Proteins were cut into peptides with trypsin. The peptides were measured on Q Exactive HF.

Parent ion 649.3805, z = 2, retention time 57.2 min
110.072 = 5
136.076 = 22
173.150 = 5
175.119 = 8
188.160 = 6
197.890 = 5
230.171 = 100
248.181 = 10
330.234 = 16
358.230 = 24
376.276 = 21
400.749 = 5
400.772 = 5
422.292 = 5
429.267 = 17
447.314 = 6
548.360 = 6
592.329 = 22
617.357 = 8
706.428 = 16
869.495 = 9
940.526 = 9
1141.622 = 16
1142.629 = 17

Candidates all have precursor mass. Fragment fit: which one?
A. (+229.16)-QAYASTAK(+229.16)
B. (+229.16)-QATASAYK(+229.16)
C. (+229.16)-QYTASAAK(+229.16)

A fits best.

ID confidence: 99%
Marked peaks: immonium Y 136.076, cleaved tag 230.171, a1 330.234, b1 358.230, y1 376.276, b2 429.267, y2 447.314, y3 548.360, b3 592.329, y5 706.428, y6 869.495, y7 940.526